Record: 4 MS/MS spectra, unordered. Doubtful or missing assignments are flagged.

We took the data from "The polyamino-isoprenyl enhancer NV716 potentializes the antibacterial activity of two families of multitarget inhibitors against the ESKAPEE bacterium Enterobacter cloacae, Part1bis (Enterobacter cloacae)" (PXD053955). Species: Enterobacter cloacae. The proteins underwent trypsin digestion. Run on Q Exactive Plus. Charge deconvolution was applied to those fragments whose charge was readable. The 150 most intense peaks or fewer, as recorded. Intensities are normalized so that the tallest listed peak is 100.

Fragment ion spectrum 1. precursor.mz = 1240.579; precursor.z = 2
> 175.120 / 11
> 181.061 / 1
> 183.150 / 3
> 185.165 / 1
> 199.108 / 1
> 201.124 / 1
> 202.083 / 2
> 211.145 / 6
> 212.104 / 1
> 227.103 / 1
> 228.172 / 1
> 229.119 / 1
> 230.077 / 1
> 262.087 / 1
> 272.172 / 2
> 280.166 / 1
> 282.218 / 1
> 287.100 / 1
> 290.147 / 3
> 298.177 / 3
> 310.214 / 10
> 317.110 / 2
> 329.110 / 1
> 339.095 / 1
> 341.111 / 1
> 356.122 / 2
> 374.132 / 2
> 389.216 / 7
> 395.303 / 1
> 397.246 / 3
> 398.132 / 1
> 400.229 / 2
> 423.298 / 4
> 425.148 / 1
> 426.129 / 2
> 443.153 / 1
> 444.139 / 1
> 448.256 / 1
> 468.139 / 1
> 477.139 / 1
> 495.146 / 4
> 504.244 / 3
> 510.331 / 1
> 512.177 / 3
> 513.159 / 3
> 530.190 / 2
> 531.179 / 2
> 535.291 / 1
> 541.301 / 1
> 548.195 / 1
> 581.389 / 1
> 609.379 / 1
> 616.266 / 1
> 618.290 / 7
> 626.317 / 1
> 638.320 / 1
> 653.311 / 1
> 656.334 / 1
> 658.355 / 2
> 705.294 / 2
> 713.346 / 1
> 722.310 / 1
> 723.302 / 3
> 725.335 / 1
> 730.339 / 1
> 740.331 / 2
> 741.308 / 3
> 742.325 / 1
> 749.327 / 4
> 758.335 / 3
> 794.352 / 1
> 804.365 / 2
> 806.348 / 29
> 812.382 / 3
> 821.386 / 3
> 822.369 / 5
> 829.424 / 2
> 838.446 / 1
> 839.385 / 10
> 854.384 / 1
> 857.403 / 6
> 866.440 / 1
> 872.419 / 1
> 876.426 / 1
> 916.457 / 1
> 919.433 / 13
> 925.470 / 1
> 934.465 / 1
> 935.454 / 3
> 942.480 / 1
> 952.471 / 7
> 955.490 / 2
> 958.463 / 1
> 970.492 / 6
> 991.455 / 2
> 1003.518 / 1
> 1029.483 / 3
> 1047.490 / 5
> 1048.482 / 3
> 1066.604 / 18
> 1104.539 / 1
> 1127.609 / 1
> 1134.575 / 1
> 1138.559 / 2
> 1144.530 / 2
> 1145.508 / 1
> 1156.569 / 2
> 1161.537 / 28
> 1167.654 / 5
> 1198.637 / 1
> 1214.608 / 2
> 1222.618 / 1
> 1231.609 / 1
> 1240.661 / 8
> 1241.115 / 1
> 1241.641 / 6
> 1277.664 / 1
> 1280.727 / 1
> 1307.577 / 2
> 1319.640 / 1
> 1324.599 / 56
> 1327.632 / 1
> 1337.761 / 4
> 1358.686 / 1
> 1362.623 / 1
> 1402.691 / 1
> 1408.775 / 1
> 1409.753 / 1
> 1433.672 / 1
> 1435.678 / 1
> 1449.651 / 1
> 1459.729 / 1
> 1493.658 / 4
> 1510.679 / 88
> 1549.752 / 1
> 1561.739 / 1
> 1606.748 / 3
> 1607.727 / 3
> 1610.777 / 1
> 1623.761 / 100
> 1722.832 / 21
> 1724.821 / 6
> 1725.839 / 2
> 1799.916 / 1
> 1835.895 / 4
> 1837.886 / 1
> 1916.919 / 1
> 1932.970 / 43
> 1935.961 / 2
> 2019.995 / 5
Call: SNN[+0.9840]GSSPLVLWYNQLGMNDVDR (strong, 95%)
Modifications: deamidation on N3 | Theoretical neutral mass: 2479.1438 Da | Intensity explained: 75%
Interpreted peaks: 175.120 [y1], 183.150 [int PL-CO], 202.083 [b2], 211.145 [int PL], 230.077 [int NN[+0.9840]], 280.166 [int SPL-H2O], 287.100 [int NN[+0.9840]G], 290.147 [y2], 298.177 [int SPL], 310.214 [int PLV], 317.110 [b3], 356.122 [b4-H2O], 374.132 [b4], 389.216 [y3], 397.246 [int SPLV], 423.298 [int PLVL], 443.153 [b5-H2O], 444.139 [b5-NH3], 504.244 [y4], 530.190 [b6-H2O], 548.195 [b6], 609.379 [int PLVLW], 618.290 [y5], 730.339 [a8], 740.331 [b8-H2O], 741.308 [b8-NH3], 749.327 [y6], 758.335 [b8], 806.348 [y7], 812.382 [y13++], 839.385 [b9-H2O], 857.403 [b9], 919.433 [y8], 952.471 [b10-H2O], 970.492 [b10], 1029.483 [y9-H2O], 1047.490 [y9], 1138.559 [b11-H2O], 1156.569 [b11], 1161.537 [y10], 1307.577 [y11-NH3], 1319.640 [b12], 1324.599 [y11], 1433.672 [b13], 1493.658 [y12-NH3], 1510.679 [y12], 1561.739 [b14], 1606.748 [y13-NH3], 1623.761 [y13], 1722.832 [y14], 1932.970 [y16], 2019.995 [y17]

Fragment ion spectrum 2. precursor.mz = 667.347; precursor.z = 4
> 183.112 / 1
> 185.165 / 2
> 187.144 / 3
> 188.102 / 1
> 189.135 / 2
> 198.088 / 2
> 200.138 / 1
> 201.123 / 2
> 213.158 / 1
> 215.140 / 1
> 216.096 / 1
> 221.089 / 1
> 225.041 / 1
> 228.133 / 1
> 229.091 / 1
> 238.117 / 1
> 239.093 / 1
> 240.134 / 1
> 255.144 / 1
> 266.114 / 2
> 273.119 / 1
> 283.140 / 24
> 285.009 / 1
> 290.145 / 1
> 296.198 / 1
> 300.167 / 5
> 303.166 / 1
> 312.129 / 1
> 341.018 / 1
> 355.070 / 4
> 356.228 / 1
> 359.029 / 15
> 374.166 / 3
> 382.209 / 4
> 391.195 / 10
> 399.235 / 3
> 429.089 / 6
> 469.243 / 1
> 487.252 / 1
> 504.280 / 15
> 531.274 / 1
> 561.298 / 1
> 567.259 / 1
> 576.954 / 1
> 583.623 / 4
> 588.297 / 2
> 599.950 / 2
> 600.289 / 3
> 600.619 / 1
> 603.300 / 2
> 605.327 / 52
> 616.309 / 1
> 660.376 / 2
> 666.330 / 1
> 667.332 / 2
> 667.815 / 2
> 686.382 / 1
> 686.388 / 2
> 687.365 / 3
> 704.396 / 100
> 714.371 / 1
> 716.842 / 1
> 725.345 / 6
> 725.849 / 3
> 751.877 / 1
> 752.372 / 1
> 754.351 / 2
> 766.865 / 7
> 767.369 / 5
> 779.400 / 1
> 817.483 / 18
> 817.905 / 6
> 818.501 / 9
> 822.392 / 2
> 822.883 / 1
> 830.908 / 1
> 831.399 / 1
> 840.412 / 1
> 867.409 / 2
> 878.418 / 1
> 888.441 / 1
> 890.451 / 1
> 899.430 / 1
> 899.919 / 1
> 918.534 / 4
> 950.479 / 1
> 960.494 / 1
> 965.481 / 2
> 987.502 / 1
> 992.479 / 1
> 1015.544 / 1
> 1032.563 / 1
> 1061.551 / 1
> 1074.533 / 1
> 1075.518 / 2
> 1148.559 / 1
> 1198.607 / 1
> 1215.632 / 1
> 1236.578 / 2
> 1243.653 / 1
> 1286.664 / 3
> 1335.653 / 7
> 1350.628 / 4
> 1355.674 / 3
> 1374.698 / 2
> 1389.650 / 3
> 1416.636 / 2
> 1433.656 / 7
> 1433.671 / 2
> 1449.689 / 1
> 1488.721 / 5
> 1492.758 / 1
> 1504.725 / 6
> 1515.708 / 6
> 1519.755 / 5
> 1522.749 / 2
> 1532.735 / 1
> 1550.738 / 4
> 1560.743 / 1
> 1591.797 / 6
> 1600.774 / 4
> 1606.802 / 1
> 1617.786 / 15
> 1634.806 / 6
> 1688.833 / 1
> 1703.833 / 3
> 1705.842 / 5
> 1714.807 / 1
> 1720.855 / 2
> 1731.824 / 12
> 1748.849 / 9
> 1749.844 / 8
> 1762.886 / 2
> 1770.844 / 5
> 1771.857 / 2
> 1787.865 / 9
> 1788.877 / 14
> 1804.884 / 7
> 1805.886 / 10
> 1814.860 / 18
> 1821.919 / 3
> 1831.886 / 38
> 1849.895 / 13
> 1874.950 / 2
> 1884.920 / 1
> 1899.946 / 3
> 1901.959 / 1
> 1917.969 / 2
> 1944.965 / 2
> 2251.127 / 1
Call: [+43.0058]-KQVSDGVAHIHASFNNTIVTITDR (weak, 50%) or K[+43.0058]QVSDGVAHIHASFNNTIVTITDR (very weak, 35%)
Protein: Small ribosomal subunit protein uS11 (rpsK, A0A0M3EZB3) | Protein's organism: Enterobacter cloacae
Interpreted peaks under the best match: 183.112 [int VT-H2O], 185.165 [int IV-CO], 187.144 [int TI-CO], 188.102 [int NT-CO], 198.088 [int NT-H2O], 200.138 [int QV-CO], 201.123 [int VT], 213.158 [int IV], 215.140 [int TI], 216.096 [int NT], 228.133 [int QV], 229.091 [int NN], 273.119 [y2-NH3], 283.140 [b2-NH3], 290.145 [y2], 300.167 [b2], 303.166 [y5++], 374.166 [y3-NH3], 382.209 [b3-NH3], 391.195 [y3], 399.235 [b3], 469.243 [b4-NH3], 487.252 [y4-NH3], 504.280 [y4], 531.274 [b10-NH3++], 583.623 [b16+++], 588.297 [y5-NH3], 605.327 [y5], 686.382 [y6-H2O], 687.365 [y6-NH3], 704.396 [y6], 751.877 [b14-H2O++], 752.372 [b14-NH3++], 817.483 [y7], 817.905 [b15++], 918.534 [y8], 965.481 [b9], 1015.544 [y9-NH3], 1032.563 [y9], 1198.607 [b11-NH3], 1215.632 [b11], 1286.664 [b12], 1355.674 [b13-H2O], 1606.802 [a15], 1617.786 [b15-NH3], 1634.806 [b15], 1720.855 [a16], 1731.824 [b16-NH3], 1748.849 [b16], 1749.844 [b16 13C], 1821.919 [y16-NH3], 1831.886 [b17-H2O], 1849.895 [b17], 1944.965 [b18-H2O], 2251.127 [y21-NH3]

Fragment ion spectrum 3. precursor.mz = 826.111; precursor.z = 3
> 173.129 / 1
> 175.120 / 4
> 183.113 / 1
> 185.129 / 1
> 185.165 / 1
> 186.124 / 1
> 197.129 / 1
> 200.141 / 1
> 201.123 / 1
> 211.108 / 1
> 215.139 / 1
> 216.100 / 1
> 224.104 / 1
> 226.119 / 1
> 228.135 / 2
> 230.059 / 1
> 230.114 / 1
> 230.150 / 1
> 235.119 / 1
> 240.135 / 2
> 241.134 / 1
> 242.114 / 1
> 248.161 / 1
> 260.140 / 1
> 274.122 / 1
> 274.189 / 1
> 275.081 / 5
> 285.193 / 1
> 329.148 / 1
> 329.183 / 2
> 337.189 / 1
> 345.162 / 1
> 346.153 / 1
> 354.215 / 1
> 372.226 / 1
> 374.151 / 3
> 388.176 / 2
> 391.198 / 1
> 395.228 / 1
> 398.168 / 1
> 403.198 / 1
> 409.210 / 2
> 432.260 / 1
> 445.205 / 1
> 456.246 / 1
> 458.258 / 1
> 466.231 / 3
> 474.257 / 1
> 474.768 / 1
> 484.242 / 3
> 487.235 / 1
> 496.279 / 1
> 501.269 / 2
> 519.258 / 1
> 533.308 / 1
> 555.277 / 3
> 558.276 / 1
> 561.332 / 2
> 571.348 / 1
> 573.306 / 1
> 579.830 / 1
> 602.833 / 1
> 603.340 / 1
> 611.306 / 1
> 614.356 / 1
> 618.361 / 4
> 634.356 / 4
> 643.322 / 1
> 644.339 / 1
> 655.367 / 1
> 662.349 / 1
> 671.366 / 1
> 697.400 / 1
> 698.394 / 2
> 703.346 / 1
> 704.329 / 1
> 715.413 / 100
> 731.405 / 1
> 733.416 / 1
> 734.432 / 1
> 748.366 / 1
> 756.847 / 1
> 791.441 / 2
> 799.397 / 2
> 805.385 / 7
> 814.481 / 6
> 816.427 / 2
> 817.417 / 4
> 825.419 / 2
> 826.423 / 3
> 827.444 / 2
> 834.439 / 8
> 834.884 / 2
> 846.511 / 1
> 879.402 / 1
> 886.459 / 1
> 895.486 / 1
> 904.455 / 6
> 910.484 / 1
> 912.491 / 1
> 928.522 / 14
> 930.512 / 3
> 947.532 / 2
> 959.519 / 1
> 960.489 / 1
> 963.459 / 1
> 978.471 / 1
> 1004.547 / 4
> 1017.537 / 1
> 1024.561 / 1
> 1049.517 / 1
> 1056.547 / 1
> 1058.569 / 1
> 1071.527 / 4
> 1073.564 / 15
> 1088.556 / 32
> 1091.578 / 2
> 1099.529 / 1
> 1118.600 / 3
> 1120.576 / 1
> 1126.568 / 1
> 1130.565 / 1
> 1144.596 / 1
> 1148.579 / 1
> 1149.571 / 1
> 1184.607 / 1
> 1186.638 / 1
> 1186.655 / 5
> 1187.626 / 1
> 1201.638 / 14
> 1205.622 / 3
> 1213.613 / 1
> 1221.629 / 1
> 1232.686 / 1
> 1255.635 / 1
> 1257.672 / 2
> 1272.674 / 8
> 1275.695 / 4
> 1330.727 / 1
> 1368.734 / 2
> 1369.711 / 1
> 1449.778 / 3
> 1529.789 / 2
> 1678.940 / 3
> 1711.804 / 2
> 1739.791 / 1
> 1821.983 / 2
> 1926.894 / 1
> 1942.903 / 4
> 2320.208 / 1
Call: LSK[+43.0058]ELGYLGSLAIC[+57.0215]NVPGSSLVR (moderate, 75%) or [+43.0058]-LSKELGYLGSLAIC[+57.0215]NVPGSSLVR (very weak, 15%)
Interpreted peaks under the best match: 173.129 [a2], 175.120 [y1], 183.113 [b2-H2O], 185.129 [int LA], 197.129 [int VP], 201.123 [b2], 224.104 [int PGS-H2O], 242.114 [int PGS], 274.122 [int IC[+57.0215]], 274.189 [y2], 275.081 [int C[+57.0215]N], 329.148 [int PGSS], 329.183 [int GSLA], 345.162 [int AIC[+57.0215]], 354.215 [b3-H2O], 372.226 [b3], 374.151 [int C[+57.0215]NV], 391.198 [int GYLG], 409.210 [b7-NH3++], 484.242 [b4-NH3], 487.235 [int IC[+57.0215]NV], 501.269 [b4], 561.332 [y5], 602.833 [b11++], 603.340 [b11++ 13C], 614.356 [b5], 618.361 [y6], 697.400 [y7-H2O], 698.394 [y7-NH3], 715.413 [y7], 814.481 [y8], 816.427 [b7-H2O], 817.417 [b7-NH3], 834.439 [b7], 928.522 [y9], 947.532 [b8], 1004.547 [b9], 1071.527 [y10-NH3], 1073.564 [b10-H2O], 1088.556 [y10], 1091.578 [b10], 1184.607 [y11-NH3], 1186.655 [b11-H2O], 1187.626 [b11-NH3], 1201.638 [y11], 1272.674 [y12], 1275.695 [b12], 1368.734 [y13-NH3]

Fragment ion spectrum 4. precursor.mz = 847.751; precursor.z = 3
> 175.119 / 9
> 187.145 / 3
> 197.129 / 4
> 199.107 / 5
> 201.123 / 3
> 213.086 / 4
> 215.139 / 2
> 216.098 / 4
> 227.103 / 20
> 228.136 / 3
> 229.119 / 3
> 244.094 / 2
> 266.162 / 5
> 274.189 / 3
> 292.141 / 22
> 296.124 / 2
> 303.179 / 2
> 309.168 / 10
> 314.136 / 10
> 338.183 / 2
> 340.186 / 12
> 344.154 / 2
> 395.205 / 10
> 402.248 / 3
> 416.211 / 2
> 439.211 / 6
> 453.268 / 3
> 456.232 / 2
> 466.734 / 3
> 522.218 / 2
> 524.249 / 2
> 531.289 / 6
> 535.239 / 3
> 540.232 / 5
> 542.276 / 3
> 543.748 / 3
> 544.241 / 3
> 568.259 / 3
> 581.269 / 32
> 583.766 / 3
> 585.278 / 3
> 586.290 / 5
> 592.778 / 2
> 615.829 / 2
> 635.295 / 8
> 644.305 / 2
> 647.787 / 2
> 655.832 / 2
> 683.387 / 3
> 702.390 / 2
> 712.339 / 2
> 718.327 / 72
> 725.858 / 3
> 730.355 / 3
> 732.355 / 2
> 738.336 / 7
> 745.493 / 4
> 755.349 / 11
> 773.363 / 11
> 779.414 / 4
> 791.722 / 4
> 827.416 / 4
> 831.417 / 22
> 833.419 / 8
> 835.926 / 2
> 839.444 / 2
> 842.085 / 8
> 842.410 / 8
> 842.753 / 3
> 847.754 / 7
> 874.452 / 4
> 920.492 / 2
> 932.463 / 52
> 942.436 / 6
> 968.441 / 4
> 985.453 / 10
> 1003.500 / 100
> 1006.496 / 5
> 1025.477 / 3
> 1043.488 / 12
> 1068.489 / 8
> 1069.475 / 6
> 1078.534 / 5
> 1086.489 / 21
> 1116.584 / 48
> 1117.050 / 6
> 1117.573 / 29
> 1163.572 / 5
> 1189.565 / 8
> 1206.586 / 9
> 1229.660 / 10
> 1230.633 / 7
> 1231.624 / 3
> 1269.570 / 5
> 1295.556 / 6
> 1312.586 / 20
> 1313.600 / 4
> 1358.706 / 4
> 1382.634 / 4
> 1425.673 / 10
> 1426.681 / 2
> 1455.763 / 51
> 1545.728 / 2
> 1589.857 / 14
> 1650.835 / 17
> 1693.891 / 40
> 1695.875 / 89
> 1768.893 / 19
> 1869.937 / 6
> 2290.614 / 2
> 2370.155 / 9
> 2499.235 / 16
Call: K[+43.0058]HFESTPDTPEIIATIHGEGYR (moderate, 70%) or [+43.0058]-KHFESTPDTPEIIATIHGEGYR (very weak, 15%)
Protein: Aerobic respiration control protein ArcA (arcA, A0A7H8UA46) | Protein's organism: Enterobacter cloacae
Interpreted peaks under the best match: 175.119 [y1], 187.145 [int TI-CO], 197.129 [int TI-H2O], 199.107 [int TP], 213.086 [int PD], 215.139 [int TI], 227.103 [int PE], 244.094 [int GEG], 292.141 [b2-NH3], 296.124 [int TPD-H2O], 309.168 [b2], 314.136 [int TPD], 338.183 [y2], 340.186 [int PEI], 395.205 [y3], 416.211 [y7++], 439.211 [b3-NH3], 456.232 [b3], 466.734 [y8++], 524.249 [y4], 535.239 [b9-NH3++], 540.232 [int PDTPE], 543.748 [b9++], 568.259 [b4-NH3], 581.269 [y5], 583.766 [b10-NH3++], 585.278 [b4], 647.787 [b11-H2O++], 718.327 [y6], 755.349 [b6-H2O], 773.363 [b6], 827.416 [y15-H2O++], 831.417 [y7], 842.085 [prec-NH3+++], 847.754 [prec+++], 932.463 [y8], 985.453 [b8], 1003.500 [y9], 1068.489 [b9-H2O], 1069.475 [b9-NH3], 1086.489 [b9], 1116.584 [y10], 1117.050 [y20++], 1229.660 [y11], 1295.556 [b11-NH3], 1312.586 [b11], 1313.600 [b11 13C], 1358.706 [y12], 1425.673 [b12], 1426.681 [b12 13C], 1455.763 [y13], 1768.893 [y16], 1869.937 [y17], 2370.155 [y21]